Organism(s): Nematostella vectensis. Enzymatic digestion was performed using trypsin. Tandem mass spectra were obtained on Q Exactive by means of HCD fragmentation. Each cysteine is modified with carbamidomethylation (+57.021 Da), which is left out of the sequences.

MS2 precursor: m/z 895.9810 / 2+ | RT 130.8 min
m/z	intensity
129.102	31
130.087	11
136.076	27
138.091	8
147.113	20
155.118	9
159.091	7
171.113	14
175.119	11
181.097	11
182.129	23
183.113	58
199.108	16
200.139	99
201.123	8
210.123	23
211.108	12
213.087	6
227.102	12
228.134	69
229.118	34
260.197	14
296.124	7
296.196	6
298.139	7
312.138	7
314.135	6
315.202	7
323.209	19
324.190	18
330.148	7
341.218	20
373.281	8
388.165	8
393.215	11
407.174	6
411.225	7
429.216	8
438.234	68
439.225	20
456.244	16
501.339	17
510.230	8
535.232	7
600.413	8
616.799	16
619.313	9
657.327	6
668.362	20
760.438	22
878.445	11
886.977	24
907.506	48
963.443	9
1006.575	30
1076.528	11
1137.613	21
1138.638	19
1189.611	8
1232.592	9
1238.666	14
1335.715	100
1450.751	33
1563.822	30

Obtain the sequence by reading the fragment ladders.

Charge 2+ and m/z 895.9810 put the neutral mass of the precursor at 1789.947 Da.

y ions, from the C-terminus, starting at water plus a proton (19.018):
y1 147.113: +128.095 = K
y2 260.197: +113.084 = L/I
y3 373.281: +113.084 = L/I
y4 501.339: +128.058 = Q
y5 600.413: +99.074 = V
y6 760.438: +160.025 = C(+57.02)
y7 907.506: +147.068 = F
y8 1006.575: +99.069 = V
y9 1137.613: +131.038 = M
y10 1238.666: +101.053 = T
y11 1335.715: +97.049 = P
y12 1450.751: +115.036 = D
y13 1563.822: +113.071 = L/I
From the final y ion to the whole peptide (MH+): 227.13 = a mass that would fit A + R, or L/I + N, or Q + V

b series from the N-terminal end, starting value H+ (1.007):
b2 228.134: +227.127 = a mass that would fit A + R, or L/I + N, or Q + V
b3 341.218: +113.084 = L/I
b4 456.244: +115.026 = D

What the steps support is (227.127 Da)LDPTMVFCVQLLK; they leave the rest open. Each L may be isoleucine.

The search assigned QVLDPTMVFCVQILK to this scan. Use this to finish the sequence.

227.127 Da is QV, whose residues add up to 227.127.
Whole peptide: calculated 1789.947 Da, measured 1789.947.

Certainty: confident, 99%
Identified fragments: 129.102 -> y(1)-H2O; 130.087 -> y(1)-NH3; 147.113 -> y(1); 171.113 -> internal PT-CO; 181.097 -> internal PT-H2O; 199.108 -> internal PT; 200.139 -> a(2); 201.123 -> internal LD-CO; 210.123 -> b(2)-H2O; 211.108 -> b(2)-NH3; 213.087 -> internal DP; 228.134 -> b(2); 229.118 -> internal LD; 260.197 -> y(2); 296.124 -> internal DPT-H2O; 312.138 -> internal PTM-H2O; 314.135 -> internal DPT; 323.209 -> b(3)-H2O; 324.190 -> b(3)-NH3; 330.148 -> internal PTM; 341.218 -> b(3); 373.281 -> y(3); 388.165 -> internal CVQ; 407.174 -> internal VFC; 429.216 -> internal PTMV; 438.234 -> b(4)-H2O; 456.244 -> b(4); 501.339 -> y(4); 535.232 -> internal FCVQ; 600.413 -> y(5); 668.362 -> y(11)^2+; 760.438 -> y(6); 886.977 -> p-H2O^2+; 907.506 -> y(7); 1006.575 -> y(8); 1137.613 -> y(9); 1238.666 -> y(10); 1335.715 -> y(11); 1450.751 -> y(12); 1563.822 -> y(13)